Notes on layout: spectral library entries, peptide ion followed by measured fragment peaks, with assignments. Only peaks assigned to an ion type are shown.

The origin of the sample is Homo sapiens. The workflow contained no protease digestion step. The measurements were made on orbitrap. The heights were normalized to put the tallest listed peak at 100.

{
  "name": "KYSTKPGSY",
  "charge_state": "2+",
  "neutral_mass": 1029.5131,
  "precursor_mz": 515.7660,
  "mass": [84.082,423.188,739.362,902.427,136.076,1030.523,182.082,101.108,551.283,292.166,274.156,275.140,721.354,652.330,269.115,480.245,317.185,608.343,242.115,405.180,462.239,251.103,507.256,299.171,74.061],
  "int": [100,34,33,21,13,9,8,6,5,4,4,4,3,3,3,3,3,3,2,2,2,1,1,1,1],
  "label": ["imm K-NH3","y4+","y7+","y8+","imm Y","precursor+","y1+","a1+","y5+","b2+","b2-H2O+","b2-NH3+","y7-H2O+","y6+","y2+","b4+","internal STK","b5+","internal PGS","y4-H2O+","b4-H2O+","y2-H2O+","precursor-NH3++","internal STK-H2O","imm T"]
}
Estimated confidence: confident

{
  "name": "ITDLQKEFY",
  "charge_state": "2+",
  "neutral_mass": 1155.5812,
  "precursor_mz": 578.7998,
  "mass": [86.097,136.076,187.144,120.081,182.082,84.082,215.139,586.288,330.167,101.071,217.082,827.435,312.156,357.178,84.045,201.124,242.150,229.119,197.130,257.161,714.351,458.228,499.292,942.455,1043.501,329.150,386.206,189.088,102.055,405.214,696.337],
  "int": [100,29,24,23,23,12,12,11,8,6,5,5,5,5,5,5,4,4,4,4,4,4,3,2,2,2,2,2,1,1,1],
  "label": ["imm L/I","imm Y","a2+","imm F","y1+","imm K-NH3","b2+","y4+","b3+","imm Q","internal TD","y6+","b3-H2O+","internal DLQ","imm E-H2O","internal DL-CO","internal LQ","internal DL","b2-H2O+","internal QK","y5+","internal TDLQ","internal LQKE","y7+","y8+","y2+","internal QKE","internal TD-CO","imm E","y6-H2O++","y5-H2O+"]
}
Estimated confidence: confident